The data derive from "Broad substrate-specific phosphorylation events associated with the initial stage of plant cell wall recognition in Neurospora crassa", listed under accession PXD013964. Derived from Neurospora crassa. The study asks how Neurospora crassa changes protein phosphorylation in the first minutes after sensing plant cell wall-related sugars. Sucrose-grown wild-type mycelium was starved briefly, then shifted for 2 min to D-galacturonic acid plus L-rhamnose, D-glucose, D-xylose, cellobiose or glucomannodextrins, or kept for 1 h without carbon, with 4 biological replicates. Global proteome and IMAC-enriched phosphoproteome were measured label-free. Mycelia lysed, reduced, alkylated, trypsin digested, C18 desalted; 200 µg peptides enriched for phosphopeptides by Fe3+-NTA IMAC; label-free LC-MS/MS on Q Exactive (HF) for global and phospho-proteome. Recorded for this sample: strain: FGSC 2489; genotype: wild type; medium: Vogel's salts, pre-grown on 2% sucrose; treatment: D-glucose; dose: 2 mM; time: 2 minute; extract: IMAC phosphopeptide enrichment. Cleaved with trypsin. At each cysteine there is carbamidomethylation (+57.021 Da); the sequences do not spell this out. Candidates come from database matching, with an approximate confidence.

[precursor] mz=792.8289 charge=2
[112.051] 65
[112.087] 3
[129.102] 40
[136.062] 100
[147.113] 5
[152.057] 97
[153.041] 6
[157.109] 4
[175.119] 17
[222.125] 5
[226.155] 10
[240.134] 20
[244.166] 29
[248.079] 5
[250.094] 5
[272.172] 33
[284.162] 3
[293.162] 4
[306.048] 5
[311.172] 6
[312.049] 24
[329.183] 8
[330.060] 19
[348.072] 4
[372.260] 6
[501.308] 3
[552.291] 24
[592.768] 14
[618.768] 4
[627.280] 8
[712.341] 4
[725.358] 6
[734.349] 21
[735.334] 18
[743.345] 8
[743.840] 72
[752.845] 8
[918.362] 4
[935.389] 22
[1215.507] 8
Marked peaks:
175.119 → y1 +R
272.172 → y2 +P
935.389 → b9
157.109 → y1-H2O
552.291 → y6-H3PO4
918.362 → b9-NH3
1215.507 → b13-H3PO4
743.840 → parent-H3PO4²⁺
112.087 → immonium R-NH3
Suggested sequence: RESMTAGSDGPGS[Phospho]PR, probability 60%
Measured neutral mass: 1583.643 Da